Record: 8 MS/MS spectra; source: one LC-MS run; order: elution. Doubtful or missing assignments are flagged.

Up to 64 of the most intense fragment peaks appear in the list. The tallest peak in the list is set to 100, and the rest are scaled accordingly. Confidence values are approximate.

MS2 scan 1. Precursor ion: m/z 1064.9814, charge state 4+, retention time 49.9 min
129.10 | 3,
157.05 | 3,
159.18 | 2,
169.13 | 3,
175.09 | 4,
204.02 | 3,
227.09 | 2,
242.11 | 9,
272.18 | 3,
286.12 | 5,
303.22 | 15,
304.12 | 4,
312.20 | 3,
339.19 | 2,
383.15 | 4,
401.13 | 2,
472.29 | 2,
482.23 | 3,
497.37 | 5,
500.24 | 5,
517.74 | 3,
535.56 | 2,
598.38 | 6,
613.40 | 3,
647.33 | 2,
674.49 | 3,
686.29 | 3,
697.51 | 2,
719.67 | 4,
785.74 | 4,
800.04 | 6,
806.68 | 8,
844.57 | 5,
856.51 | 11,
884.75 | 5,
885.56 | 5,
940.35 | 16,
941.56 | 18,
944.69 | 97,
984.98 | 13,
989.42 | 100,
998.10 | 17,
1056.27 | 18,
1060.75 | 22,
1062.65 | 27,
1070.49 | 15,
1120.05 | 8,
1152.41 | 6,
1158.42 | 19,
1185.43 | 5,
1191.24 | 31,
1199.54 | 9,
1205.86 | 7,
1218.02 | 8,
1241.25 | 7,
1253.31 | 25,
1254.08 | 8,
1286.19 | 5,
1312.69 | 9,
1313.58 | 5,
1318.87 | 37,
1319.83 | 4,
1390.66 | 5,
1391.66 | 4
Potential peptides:
1) SSEPVWVDDHQGLMGHGTTITDKWETQADSHYTQDQR picked at isotope +1 [strong]
Assigned peaks:
129.10 | 3 "?",
157.05 | 3 "?",
159.18 | 2 "imm. W",
169.13 | 3 "?",
175.09 | 4 "?",
204.02 | 3 "?",
227.09 | 2 "?",
242.11 | 9 "?",
272.18 | 3 "?",
286.12 | 5 "?",
303.22 | 15 "y2+",
304.12 | 4 "?",
312.20 | 3 "?",
339.19 | 2 "?",
383.15 | 4 "b4-H2O+",
401.13 | 2 "?",
472.29 | 2 "a5+",
482.23 | 3 "b5-H2O+",
497.37 | 5 "?",
500.24 | 5 "b5+",
517.74 | 3 "y8++",
535.56 | 2 "?",
598.38 | 6 "?",
613.40 | 3 "?",
647.33 | 2 "y5+",
674.49 | 3 "?",
686.29 | 3 "b6+",
697.51 | 2 "?",
719.67 | 4 "?",
785.74 | 4 "?",
800.04 | 6 "?",
806.68 | 8 "?",
844.57 | 5 "?",
856.51 | 11 "?",
884.75 | 5 "?",
885.56 | 5 "?",
940.35 | 16 "?",
941.56 | 18 "?",
944.69 | 97 "?",
984.98 | 13 "?",
989.42 | 100 "?",
998.10 | 17 "?",
1056.27 | 18 "?",
1060.75 | 22 "?",
1062.65 | 27 "?",
1070.49 | 15 "?",
1120.05 | 8 "?",
1152.41 | 6 "b10+",
1158.42 | 19 "?",
1185.43 | 5 "?",
1191.24 | 31 "y31+++",
1199.54 | 9 "?",
1205.86 | 7 "?",
1218.02 | 8 "?",
1241.25 | 7 "y21++",
1253.31 | 25 "y32+++",
1254.08 | 8 "?",
1286.19 | 5 "?",
1312.69 | 9 "?",
1313.58 | 5 "?",
1318.87 | 37 "b35+++",
1319.83 | 4 "?",
1390.66 | 5 "?",
1391.66 | 4 "?"

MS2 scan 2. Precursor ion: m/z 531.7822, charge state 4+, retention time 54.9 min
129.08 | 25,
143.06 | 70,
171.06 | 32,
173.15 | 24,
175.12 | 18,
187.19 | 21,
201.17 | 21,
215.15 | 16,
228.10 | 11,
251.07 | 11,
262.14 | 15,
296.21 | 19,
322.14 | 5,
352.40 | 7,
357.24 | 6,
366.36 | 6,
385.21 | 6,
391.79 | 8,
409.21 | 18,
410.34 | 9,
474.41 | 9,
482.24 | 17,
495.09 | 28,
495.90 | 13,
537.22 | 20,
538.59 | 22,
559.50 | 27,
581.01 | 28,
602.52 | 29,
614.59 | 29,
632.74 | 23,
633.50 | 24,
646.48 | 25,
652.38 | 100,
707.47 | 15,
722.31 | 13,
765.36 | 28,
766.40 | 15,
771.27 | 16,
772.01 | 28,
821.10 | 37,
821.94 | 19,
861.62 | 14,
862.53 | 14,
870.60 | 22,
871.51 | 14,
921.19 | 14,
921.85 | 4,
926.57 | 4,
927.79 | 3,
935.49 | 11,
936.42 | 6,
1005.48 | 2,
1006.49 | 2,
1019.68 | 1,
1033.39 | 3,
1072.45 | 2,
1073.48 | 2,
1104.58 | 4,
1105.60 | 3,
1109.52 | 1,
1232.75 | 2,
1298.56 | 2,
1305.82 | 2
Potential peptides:
1) AVLTVVKDED(-h2o)HGILDQFSR [very weak]
2) AVLTVVKDE(-h2o)DHGILDQFSR [very weak]
3) AVLTVVKD(-h2o)EDHGILDQFSR [very weak]
Positional isomers that this scan does not fully resolve.
Assigned peaks (best match):
129.08 | 25 "?",
143.06 | 70 "a2+",
171.06 | 32 "b2+",
173.15 | 24 "?",
175.12 | 18 "y1+",
187.19 | 21 "?",
201.17 | 21 "?",
215.15 | 16 "?",
228.10 | 11 "?",
251.07 | 11 "?",
262.14 | 15 "y2+",
296.21 | 19 "?",
322.14 | 5 "?",
352.40 | 7 "?",
357.24 | 6 "a4+",
366.36 | 6 "?",
385.21 | 6 "b4+",
391.79 | 8 "?",
409.21 | 18 "y3+",
410.34 | 9 "?",
474.41 | 9 "?",
482.24 | 17 "?",
495.09 | 28 "?",
495.90 | 13 "?",
537.22 | 20 "y4+",
538.59 | 22 "?",
559.50 | 27 "?",
581.01 | 28 "y15+++",
602.52 | 29 "?",
614.59 | 29 "?",
632.74 | 23 "?",
633.50 | 24 "?",
646.48 | 25 "?",
652.38 | 100 "y5+",
707.47 | 15 "y12++",
722.31 | 13 "?",
765.36 | 28 "y6+",
766.40 | 15 "y6+ isotope",
771.27 | 16 "y13++",
772.01 | 28 "?",
821.10 | 37 "y14++",
821.94 | 19 "?",
861.62 | 14 "y15-H2O++",
862.53 | 14 "?",
870.60 | 22 "y15++",
871.51 | 14 "?",
921.19 | 14 "y16++",
921.85 | 4 "?",
926.57 | 4 "?",
927.79 | 3 "?",
935.49 | 11 "y8+",
936.42 | 6 "y8+ isotope",
1005.48 | 2 "?",
1006.49 | 2 "?",
1019.68 | 1 "?",
1033.39 | 3 "?",
1072.45 | 2 "y9+",
1073.48 | 2 "y9+ isotope",
1104.58 | 4 "?",
1105.60 | 3 "?",
1109.52 | 1 "?",
1232.75 | 2 "?",
1298.56 | 2 "y11+",
1305.82 | 2 "?"

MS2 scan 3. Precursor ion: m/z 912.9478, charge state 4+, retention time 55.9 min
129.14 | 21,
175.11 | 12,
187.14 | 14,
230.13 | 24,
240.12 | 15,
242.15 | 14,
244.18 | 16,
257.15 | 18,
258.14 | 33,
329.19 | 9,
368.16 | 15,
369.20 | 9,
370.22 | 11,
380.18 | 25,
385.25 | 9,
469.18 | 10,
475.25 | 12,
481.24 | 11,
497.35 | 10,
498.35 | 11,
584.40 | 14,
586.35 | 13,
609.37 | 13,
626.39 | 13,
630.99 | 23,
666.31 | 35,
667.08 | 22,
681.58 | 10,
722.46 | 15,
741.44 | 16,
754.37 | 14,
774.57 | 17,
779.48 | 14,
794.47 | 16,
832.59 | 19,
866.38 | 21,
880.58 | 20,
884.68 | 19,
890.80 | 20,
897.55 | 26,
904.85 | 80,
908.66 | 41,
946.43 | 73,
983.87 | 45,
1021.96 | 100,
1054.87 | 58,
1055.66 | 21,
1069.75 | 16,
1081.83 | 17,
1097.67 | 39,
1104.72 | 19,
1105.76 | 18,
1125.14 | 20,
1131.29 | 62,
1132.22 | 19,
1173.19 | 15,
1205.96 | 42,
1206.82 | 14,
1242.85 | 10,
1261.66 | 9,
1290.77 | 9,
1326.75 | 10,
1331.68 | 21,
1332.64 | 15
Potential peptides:
1) AWTQVLLGQAEDKAEVDMDTDAPQVSHKPGGEPK picked at isotope +1 [strong]
Assigned peaks:
129.14 | 21 "y1-H2O+",
175.11 | 12 "?",
187.14 | 14 "y3++",
230.13 | 24 "a2+",
240.12 | 15 "b2-H2O+",
242.15 | 14 "?",
244.18 | 16 "y2+",
257.15 | 18 "?",
258.14 | 33 "b2+",
329.19 | 9 "?",
368.16 | 15 "?",
369.20 | 9 "?",
370.22 | 11 "?",
380.18 | 25 "?",
385.25 | 9 "?",
469.18 | 10 "?",
475.25 | 12 "?",
481.24 | 11 "?",
497.35 | 10 "?",
498.35 | 11 "?",
584.40 | 14 "y6+",
586.35 | 13 "b5+",
609.37 | 13 "?",
626.39 | 13 "?",
630.99 | 23 "?",
666.31 | 35 "y13++",
667.08 | 22 "?",
681.58 | 10 "?",
722.46 | 15 "?",
741.44 | 16 "?",
754.37 | 14 "?",
774.57 | 17 "y15++",
779.48 | 14 "y22+++",
794.47 | 16 "b7-H2O+",
832.59 | 19 "?",
866.38 | 21 "?",
880.58 | 20 "?",
884.68 | 19 "y25+++",
890.80 | 20 "?",
897.55 | 26 "y17++",
904.85 | 80 "?",
908.66 | 41 "?",
946.43 | 73 "y27+++",
983.87 | 45 "y28+++",
1021.96 | 100 "?",
1054.87 | 58 "y30+++ or b29+++",
1055.66 | 21 "?",
1069.75 | 16 "?",
1081.83 | 17 "?",
1097.67 | 39 "y31+++",
1104.72 | 19 "y21++",
1105.76 | 18 "?",
1125.14 | 20 "?",
1131.29 | 62 "y32+++",
1132.22 | 19 "?",
1173.19 | 15 "?",
1205.96 | 42 "?",
1206.82 | 14 "?",
1242.85 | 10 "?",
1261.66 | 9 "?",
1290.77 | 9 "y24++",
1326.75 | 10 "?",
1331.68 | 21 "y13+",
1332.64 | 15 "y13+ isotope"

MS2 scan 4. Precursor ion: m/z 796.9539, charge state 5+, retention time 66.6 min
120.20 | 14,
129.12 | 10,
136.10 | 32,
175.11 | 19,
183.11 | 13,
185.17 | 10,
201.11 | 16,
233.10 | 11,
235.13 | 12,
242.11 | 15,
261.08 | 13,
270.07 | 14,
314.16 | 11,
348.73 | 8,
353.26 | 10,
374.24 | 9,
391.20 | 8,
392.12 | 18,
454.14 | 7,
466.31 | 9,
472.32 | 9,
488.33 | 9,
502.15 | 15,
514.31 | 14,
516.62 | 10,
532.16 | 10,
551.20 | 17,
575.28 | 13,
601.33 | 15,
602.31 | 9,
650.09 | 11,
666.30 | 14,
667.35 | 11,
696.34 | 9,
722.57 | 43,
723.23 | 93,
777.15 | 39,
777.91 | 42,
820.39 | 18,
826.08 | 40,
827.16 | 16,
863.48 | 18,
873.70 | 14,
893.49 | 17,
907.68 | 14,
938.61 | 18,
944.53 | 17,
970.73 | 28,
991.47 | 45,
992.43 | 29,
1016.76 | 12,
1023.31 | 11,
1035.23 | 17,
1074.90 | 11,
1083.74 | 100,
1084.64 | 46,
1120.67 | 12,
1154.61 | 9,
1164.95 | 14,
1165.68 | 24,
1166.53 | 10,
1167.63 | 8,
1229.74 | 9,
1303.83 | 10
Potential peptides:
1) EAEDSPGDPSFQDFEYPEYDDYRAEAFLHQQKR picked at isotope +1 [strong]
Assigned peaks:
120.20 | 14 "imm. F",
129.12 | 10 "?",
136.10 | 32 "imm. Y",
175.11 | 19 "y1+",
183.11 | 13 "b2-H2O+",
185.17 | 10 "?",
201.11 | 16 "b2+",
233.10 | 11 "?",
235.13 | 12 "?",
242.11 | 15 "?",
261.08 | 13 "?",
270.07 | 14 "?",
314.16 | 11 "?",
348.73 | 8 "y5++",
353.26 | 10 "?",
374.24 | 9 "?",
391.20 | 8 "?",
392.12 | 18 "?",
454.14 | 7 "?",
466.31 | 9 "?",
472.32 | 9 "?",
488.33 | 9 "?",
502.15 | 15 "?",
514.31 | 14 "y8++ or b5-H2O+",
516.62 | 10 "?",
532.16 | 10 "b5+",
551.20 | 17 "?",
575.28 | 13 "?",
601.33 | 15 "?",
602.31 | 9 "?",
650.09 | 11 "?",
666.30 | 14 "?",
667.35 | 11 "?",
696.34 | 9 "y5+",
722.57 | 43 "?",
723.23 | 93 "?",
777.15 | 39 "y18+++",
777.91 | 42 "?",
820.39 | 18 "y19+++",
826.08 | 40 "?",
827.16 | 16 "?",
863.48 | 18 "?",
873.70 | 14 "?",
893.49 | 17 "?",
907.68 | 14 "y21+++ or b16++",
938.61 | 18 "y7-H2O+",
944.53 | 17 "?",
970.73 | 28 "y15++",
991.47 | 45 "?",
992.43 | 29 "?",
1016.76 | 12 "?",
1023.31 | 11 "?",
1035.23 | 17 "y16++",
1074.90 | 11 "?",
1083.74 | 100 "y17++",
1084.64 | 46 "?",
1120.67 | 12 "?",
1154.61 | 9 "?",
1164.95 | 14 "y18++",
1165.68 | 24 "?",
1166.53 | 10 "?",
1167.63 | 8 "?",
1229.74 | 9 "y19++",
1303.83 | 10 "?"

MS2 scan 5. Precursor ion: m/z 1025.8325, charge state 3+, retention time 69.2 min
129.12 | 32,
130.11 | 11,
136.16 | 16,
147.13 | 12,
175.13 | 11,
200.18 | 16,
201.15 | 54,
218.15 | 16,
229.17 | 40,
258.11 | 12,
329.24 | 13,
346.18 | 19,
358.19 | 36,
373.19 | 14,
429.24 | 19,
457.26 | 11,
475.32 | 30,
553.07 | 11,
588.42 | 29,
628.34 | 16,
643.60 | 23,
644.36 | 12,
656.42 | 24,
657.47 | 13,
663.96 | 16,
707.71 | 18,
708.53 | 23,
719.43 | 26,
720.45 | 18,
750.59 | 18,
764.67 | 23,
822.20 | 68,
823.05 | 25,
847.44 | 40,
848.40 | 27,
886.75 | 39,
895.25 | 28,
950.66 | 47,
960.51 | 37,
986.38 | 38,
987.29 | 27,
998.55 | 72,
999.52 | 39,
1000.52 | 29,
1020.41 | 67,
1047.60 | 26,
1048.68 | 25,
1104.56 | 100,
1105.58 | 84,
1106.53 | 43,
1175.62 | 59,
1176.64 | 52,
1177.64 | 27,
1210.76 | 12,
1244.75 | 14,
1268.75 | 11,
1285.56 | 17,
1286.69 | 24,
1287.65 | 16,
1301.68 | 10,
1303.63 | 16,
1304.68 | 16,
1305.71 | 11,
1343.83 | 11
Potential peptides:
1) DLEAKVKDQEEELDEQAGSIQMLEQAK picked at isotope +1 [moderate]
2) DLEAKVKDQ(deam)EEELDEQAGSIQMLEQAK [very weak]
3) DLEAKVKDQEEELDEQ(deam)AGSIQMLEQAK [very weak]
Assigned peaks (best match):
129.12 | 32 "y1-H2O+",
130.11 | 11 "?",
136.16 | 16 "?",
147.13 | 12 "y1+",
175.13 | 11 "?",
200.18 | 16 "y2-H2O+",
201.15 | 54 "a2+",
218.15 | 16 "y2+",
229.17 | 40 "b2+",
258.11 | 12 "?",
329.24 | 13 "?",
346.18 | 19 "y3+",
358.19 | 36 "b3+",
373.19 | 14 "?",
429.24 | 19 "b4+",
457.26 | 11 "y4-H2O+",
475.32 | 30 "y4+",
553.07 | 11 "y10++",
588.42 | 29 "y5+ or y11++",
628.34 | 16 "?",
643.60 | 23 "b11++",
644.36 | 12 "?",
656.42 | 24 "b6+",
657.47 | 13 "b6+ isotope",
663.96 | 16 "?",
707.71 | 18 "?",
708.53 | 23 "?",
719.43 | 26 "y6+",
720.45 | 18 "?",
750.59 | 18 "?",
764.67 | 23 "b13++",
822.20 | 68 "b14++",
823.05 | 25 "?",
847.44 | 40 "y7+",
848.40 | 27 "y7+ isotope",
886.75 | 39 "b15++",
895.25 | 28 "?",
950.66 | 47 "b16++",
960.51 | 37 "y8+",
986.38 | 38 "b17++",
987.29 | 27 "?",
998.55 | 72 "?",
999.52 | 39 "?",
1000.52 | 29 "?",
1020.41 | 67 "?",
1047.60 | 26 "y9+",
1048.68 | 25 "?",
1104.56 | 100 "y10+",
1105.58 | 84 "y10+ isotope",
1106.53 | 43 "?",
1175.62 | 59 "y11+",
1176.64 | 52 "y11+ isotope",
1177.64 | 27 "?",
1210.76 | 12 "?",
1244.75 | 14 "?",
1268.75 | 11 "?",
1285.56 | 17 "b11+",
1286.69 | 24 "y12-NH3+",
1287.65 | 16 "y12-NH3+ isotope",
1301.68 | 10 "?",
1303.63 | 16 "y12+",
1304.68 | 16 "y12+ isotope",
1305.71 | 11 "?",
1343.83 | 11 "?"

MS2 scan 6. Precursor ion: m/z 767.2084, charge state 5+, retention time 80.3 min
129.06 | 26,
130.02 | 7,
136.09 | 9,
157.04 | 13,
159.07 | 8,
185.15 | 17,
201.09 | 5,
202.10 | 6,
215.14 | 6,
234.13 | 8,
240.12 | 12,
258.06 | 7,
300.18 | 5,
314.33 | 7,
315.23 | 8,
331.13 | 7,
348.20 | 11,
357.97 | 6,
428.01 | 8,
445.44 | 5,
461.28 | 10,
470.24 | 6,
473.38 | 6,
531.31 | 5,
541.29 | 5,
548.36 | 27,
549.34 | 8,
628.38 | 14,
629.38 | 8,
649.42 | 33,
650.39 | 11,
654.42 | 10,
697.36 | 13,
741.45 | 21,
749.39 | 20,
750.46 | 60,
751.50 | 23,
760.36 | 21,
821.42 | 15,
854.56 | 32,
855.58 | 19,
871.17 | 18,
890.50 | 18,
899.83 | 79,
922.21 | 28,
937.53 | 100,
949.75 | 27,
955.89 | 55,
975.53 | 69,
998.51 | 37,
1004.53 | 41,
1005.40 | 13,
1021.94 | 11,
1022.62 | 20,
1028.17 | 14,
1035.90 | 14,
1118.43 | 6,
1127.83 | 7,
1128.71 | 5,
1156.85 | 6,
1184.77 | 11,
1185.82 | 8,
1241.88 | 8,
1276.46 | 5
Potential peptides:
1) ALEKGLEILTDMSRPVQLSDRETLLNSATTSLNSK picked at isotope +1 [moderate]
2) ALEKGLEILTDMSRPVQ(deam)LSDRETLLNSATTSLNSK [very weak]
The 1 Da shift has two readings: isotope or deamidation.
Assigned peaks (best match):
129.06 | 26 "y1-H2O+",
130.02 | 7 "?",
136.09 | 9 "?",
157.04 | 13 "?",
159.07 | 8 "?",
185.15 | 17 "b2+",
201.09 | 5 "?",
202.10 | 6 "?",
215.14 | 6 "?",
234.13 | 8 "y2+",
240.12 | 12 "?",
258.06 | 7 "?",
300.18 | 5 "?",
314.33 | 7 "b3+",
315.23 | 8 "?",
331.13 | 7 "y3-NH3+",
348.20 | 11 "y3+",
357.97 | 6 "?",
428.01 | 8 "b8++",
445.44 | 5 "?",
461.28 | 10 "y4+",
470.24 | 6 "?",
473.38 | 6 "?",
531.31 | 5 "y5-NH3+",
541.29 | 5 "?",
548.36 | 27 "y5+",
549.34 | 8 "y5+ isotope",
628.38 | 14 "b17+++",
629.38 | 8 "?",
649.42 | 33 "y6+",
650.39 | 11 "y6+ isotope",
654.42 | 10 "?",
697.36 | 13 "?",
741.45 | 21 "b7+",
749.39 | 20 "?",
750.46 | 60 "y7+",
751.50 | 23 "y7+ isotope",
760.36 | 21 "?",
821.42 | 15 "y8+",
854.56 | 32 "b8+",
855.58 | 19 "b8+ isotope",
871.17 | 18 "?",
890.50 | 18 "y9-H2O+",
899.83 | 79 "b24+++",
922.21 | 28 "y25+++",
937.53 | 100 "b25+++",
949.75 | 27 "?",
955.89 | 55 "y26+++",
975.53 | 69 "y18++",
998.51 | 37 "b18++",
1004.53 | 41 "b27+++ or y10-H2O+",
1005.40 | 13 "?",
1021.94 | 11 "?",
1022.62 | 20 "y10+",
1028.17 | 14 "b28+++",
1035.90 | 14 "?",
1118.43 | 6 "?",
1127.83 | 7 "?",
1128.71 | 5 "?",
1156.85 | 6 "?",
1184.77 | 11 "?",
1185.82 | 8 "?",
1241.88 | 8 "b22++",
1276.46 | 5 "?"

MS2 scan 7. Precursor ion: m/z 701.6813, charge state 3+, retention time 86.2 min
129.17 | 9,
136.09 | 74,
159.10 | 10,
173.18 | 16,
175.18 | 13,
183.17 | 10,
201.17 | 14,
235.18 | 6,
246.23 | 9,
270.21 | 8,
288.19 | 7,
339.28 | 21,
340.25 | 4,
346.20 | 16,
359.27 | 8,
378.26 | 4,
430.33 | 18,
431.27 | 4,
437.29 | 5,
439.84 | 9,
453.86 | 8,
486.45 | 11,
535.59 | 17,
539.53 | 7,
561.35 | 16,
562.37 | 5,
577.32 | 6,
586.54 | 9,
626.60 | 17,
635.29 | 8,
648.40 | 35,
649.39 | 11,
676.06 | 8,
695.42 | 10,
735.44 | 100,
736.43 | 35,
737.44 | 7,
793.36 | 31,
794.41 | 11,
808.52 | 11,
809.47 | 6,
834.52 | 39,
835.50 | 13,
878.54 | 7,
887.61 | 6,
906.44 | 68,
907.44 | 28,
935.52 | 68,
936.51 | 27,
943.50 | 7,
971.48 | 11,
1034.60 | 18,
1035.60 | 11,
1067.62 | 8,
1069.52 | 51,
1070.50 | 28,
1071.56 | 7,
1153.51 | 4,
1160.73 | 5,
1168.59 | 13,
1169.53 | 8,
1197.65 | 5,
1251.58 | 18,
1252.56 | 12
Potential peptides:
1) RLS(ph)PGSDIYVTVSSMALAR [strong]
2) RLSPGS(ph)DIYVTVSSMALAR [very weak]
Positional isomers that this scan does not fully resolve.
Assigned peaks (best match):
129.17 | 9 "a1+",
136.09 | 74 "imm. Y",
159.10 | 10 "?",
173.18 | 16 "?",
175.18 | 13 "y1+",
183.17 | 10 "?",
201.17 | 14 "?",
235.18 | 6 "?",
246.23 | 9 "y2+",
270.21 | 8 "b2+",
288.19 | 7 "?",
339.28 | 21 "b3-H3PO4+",
340.25 | 4 "?",
346.20 | 16 "?",
359.27 | 8 "y3+",
378.26 | 4 "?",
430.33 | 18 "y4+",
431.27 | 4 "y4+ isotope",
437.29 | 5 "b3+",
439.84 | 9 "?",
453.86 | 8 "b8++",
486.45 | 11 "b9-H3PO4++",
535.59 | 17 "b9++ or b10-H3PO4++",
539.53 | 7 "?",
561.35 | 16 "y5+",
562.37 | 5 "y5+ isotope",
577.32 | 6 "?",
586.54 | 9 "b11-H3PO4++",
626.60 | 17 "?",
635.29 | 8 "b11++",
648.40 | 35 "y6+",
649.39 | 11 "y6+ isotope",
676.06 | 8 "b12-H2O++",
695.42 | 10 "b7-H3PO4+",
735.44 | 100 "y7+",
736.43 | 35 "y7+ isotope",
737.44 | 7 "?",
793.36 | 31 "b7+",
794.41 | 11 "b7+ isotope",
808.52 | 11 "b8-H3PO4+",
809.47 | 6 "b8-H3PO4+ isotope",
834.52 | 39 "y8+",
835.50 | 13 "y8+ isotope",
878.54 | 7 "a8+",
887.61 | 6 "?",
906.44 | 68 "b8+",
907.44 | 28 "b8+ isotope",
935.52 | 68 "y9+",
936.51 | 27 "y9+ isotope",
943.50 | 7 "?",
971.48 | 11 "b9-H3PO4+",
1034.60 | 18 "y10+",
1035.60 | 11 "y10+ isotope",
1067.62 | 8 "?",
1069.52 | 51 "b9+",
1070.50 | 28 "b9+ isotope",
1071.56 | 7 "?",
1153.51 | 4 "?",
1160.73 | 5 "?",
1168.59 | 13 "b10+",
1169.53 | 8 "b10+ isotope",
1197.65 | 5 "y11+",
1251.58 | 18 "b11-H2O+",
1252.56 | 12 "b11-H2O+ isotope"

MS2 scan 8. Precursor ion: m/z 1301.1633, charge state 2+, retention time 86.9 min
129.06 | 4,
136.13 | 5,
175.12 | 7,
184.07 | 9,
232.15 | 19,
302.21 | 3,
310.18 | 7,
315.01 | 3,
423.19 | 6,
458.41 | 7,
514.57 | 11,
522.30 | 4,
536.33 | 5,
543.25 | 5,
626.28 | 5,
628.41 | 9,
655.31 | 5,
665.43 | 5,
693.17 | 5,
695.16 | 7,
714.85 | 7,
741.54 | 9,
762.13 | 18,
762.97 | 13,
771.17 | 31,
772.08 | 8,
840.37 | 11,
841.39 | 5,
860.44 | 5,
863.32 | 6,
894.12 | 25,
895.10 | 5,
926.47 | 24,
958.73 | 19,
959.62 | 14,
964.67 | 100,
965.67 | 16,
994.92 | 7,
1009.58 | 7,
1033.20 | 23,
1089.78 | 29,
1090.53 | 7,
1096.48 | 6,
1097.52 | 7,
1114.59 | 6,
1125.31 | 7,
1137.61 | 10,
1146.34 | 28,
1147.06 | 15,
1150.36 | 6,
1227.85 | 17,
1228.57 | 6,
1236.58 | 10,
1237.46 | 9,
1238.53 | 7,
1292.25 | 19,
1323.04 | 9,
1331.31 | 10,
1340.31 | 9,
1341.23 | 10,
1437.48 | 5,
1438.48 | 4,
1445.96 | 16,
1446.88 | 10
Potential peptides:
1) GERNFHVFYQLLSGASEELLYK picked at isotope +1 [very strong]
Assigned peaks:
129.06 | 4 "y1-H2O+",
136.13 | 5 "imm. Y",
175.12 | 7 "?",
184.07 | 9 "?",
232.15 | 19 "?",
302.21 | 3 "?",
310.18 | 7 "y2+",
315.01 | 3 "a3+",
423.19 | 6 "y3+",
458.41 | 7 "?",
514.57 | 11 "?",
522.30 | 4 "?",
536.33 | 5 "y4+",
543.25 | 5 "?",
626.28 | 5 "?",
628.41 | 9 "?",
655.31 | 5 "?",
665.43 | 5 "y5+",
693.17 | 5 "?",
695.16 | 7 "?",
714.85 | 7 "?",
741.54 | 9 "b6+",
762.13 | 18 "?",
762.97 | 13 "?",
771.17 | 31 "?",
772.08 | 8 "?",
840.37 | 11 "b7+",
841.39 | 5 "b7+ isotope",
860.44 | 5 "?",
863.32 | 6 "y7-H2O+",
894.12 | 25 "?",
895.10 | 5 "?",
926.47 | 24 "?",
958.73 | 19 "?",
959.62 | 14 "?",
964.67 | 100 "?",
965.67 | 16 "?",
994.92 | 7 "?",
1009.58 | 7 "y9+",
1033.20 | 23 "b18++",
1089.78 | 29 "b19++",
1090.53 | 7 "?",
1096.48 | 6 "y10+",
1097.52 | 7 "?",
1114.59 | 6 "?",
1125.31 | 7 "?",
1137.61 | 10 "?",
1146.34 | 28 "b20++",
1147.06 | 15 "?",
1150.36 | 6 "b9+",
1227.85 | 17 "b21++",
1228.57 | 6 "?",
1236.58 | 10 "?",
1237.46 | 9 "?",
1238.53 | 7 "?",
1292.25 | 19 "?",
1323.04 | 9 "?",
1331.31 | 10 "?",
1340.31 | 9 "?",
1341.23 | 10 "?",
1437.48 | 5 "?",
1438.48 | 4 "?",
1445.96 | 16 "?",
1446.88 | 10 "?"

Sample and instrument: Sample organism: Mus musculus. Experimental condition: strain: TX1072 female embryonic stem cell line or derived clone; material: embryonic stem cell nuclear extract; extract: anti-FLAG immunoprecipitation, on-bead digest. Digest: trypsin. MS instrument: Orbitrap Fusion | fragmentation: HCD. Fragment masses are of low resolution, good to about 0.5 m/z.